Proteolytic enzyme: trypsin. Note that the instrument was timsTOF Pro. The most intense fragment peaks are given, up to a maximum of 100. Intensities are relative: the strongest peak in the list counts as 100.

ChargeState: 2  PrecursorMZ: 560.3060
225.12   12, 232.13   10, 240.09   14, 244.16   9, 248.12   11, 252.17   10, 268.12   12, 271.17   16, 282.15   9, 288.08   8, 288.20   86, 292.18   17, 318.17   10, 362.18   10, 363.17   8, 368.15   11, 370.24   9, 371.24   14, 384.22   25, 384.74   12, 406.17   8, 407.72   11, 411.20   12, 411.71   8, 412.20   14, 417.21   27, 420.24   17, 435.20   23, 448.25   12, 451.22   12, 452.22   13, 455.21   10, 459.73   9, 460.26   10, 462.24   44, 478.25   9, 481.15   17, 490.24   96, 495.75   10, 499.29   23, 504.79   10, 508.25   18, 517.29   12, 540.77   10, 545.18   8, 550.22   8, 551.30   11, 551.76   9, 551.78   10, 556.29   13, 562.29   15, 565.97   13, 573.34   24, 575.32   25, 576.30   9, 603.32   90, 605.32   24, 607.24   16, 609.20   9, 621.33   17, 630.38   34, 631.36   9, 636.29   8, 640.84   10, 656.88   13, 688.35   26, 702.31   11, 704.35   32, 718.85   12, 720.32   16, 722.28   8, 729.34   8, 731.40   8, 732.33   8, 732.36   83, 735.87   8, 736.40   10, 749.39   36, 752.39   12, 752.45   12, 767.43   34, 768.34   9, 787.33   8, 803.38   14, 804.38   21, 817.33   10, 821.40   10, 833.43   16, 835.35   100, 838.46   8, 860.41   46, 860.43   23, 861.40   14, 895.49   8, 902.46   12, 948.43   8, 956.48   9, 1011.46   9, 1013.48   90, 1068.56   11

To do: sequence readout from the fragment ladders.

Given a precursor m/z of 560.3060 and a charge of 2+, the neutral mass equals 1118.597 Da.

Take water plus a proton (19.018) as the start and read the y series from the C-terminus:
y(n) 517.29: +498.27 = a gap (residues unknown)
y(n) 630.38: +113.09 = L/I
y(n) 767.43: +137.05 = H
y(n) 838.46: +71.03 = A
y(n) 895.49: +57.03 = G
Taking the last y ion from MH+ leaves 224.11 = a gap (residues unknown)

b ladder, read from the N-terminal end, beginning with a proton (1.007):
b(n) 225.12: +224.11 = a gap (residues unknown)
b(n) 282.15: +57.03 = G
b(n) 490.24: +208.09 = possibly A + H (order not shown)
b(n) 603.32: +113.08 = L/I
b(n) 732.36: +129.04 = E
b(n) 860.43: +128.07 = Q
Spacing between the final b ion and MH+ minus water: 241.16 = possibly K + L/I (order not shown)

The steps fix (224.11 Da)GAHLEQ(241.16 Da), where a mass stands for residues that they leave open. I and L are not distinguished.

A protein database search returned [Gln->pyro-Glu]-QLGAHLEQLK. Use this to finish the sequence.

224.11 = [Gln->pyro-Glu]-QL (calculated 224.116)
241.16 = LK (calculated 241.179)
Its calculated mass is 1118.608 Da, and the precursor gives 1118.597.

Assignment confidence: secure
Assignments: y4 at 517.29, y5 at 630.38, y6 at 767.43, y6^2 at 384.22, y7 at 838.46, y8 at 895.49, y8^2 at 448.25, y9^2 at 504.79, b2 at 225.12, b3 at 282.15, b5 at 490.24, b6 at 603.32, b7 at 732.36, b8 at 860.43, y4-H2O at 499.29, b9-NH3 at 956.48, b9-H2O^2 at 478.25, a5 at 462.24, a6 at 575.32, precursor-H2O^2 at 551.30, int AHLE at 451.22, int HLEQ at 508.25